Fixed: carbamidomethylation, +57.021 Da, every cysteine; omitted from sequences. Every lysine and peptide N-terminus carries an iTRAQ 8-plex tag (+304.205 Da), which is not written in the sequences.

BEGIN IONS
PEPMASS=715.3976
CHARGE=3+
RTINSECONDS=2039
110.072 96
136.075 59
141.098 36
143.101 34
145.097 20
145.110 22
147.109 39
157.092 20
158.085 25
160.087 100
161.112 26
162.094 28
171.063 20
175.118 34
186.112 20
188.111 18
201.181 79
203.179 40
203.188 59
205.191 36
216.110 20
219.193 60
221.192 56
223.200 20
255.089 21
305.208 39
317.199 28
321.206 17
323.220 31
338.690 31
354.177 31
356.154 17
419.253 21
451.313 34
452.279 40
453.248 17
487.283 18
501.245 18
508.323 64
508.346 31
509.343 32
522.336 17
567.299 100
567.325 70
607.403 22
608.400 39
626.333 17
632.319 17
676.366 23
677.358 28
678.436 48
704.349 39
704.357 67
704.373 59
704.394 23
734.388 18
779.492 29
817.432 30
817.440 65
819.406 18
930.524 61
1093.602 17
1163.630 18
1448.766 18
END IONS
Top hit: FDHILYTGNTAVGK [99%]
Mods: only the fixed ones; Calculated monoisotopic mass: 2143.1887 Da; Precursor error: -8.3 ppm; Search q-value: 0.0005; Precursor neutral mass: 2143.171 Da
Fragment assignments:
mz,ion
567.299,b2
110.072,imm. H
817.440,b4
930.524,b5
136.075,imm. Y
704.373,b3
678.436,y4
452.279,b1
305.208,whole tag
451.313,y1
508.346,y2
779.492,y5
676.366,a3
607.403,y3
1448.766,b10-18
626.333,b8(2+)
1093.602,b6

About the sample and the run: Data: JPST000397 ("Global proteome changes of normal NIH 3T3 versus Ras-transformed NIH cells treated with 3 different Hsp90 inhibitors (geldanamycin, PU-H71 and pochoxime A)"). Species: Mus musculus. The sample: material: cultured fibroblast cells; time: 24 h treatment; medium: DMEM with 10% fetal bovine serum; mixed in run: normal NIH-3T3 and Ras-transformed NIH-3T3 cells treated with vehicle (DMSO), geldanamycin, PU-H71 or pochoxime A. Digestion protease: trypsin. MS/MS acquired on TripleTOF 5600.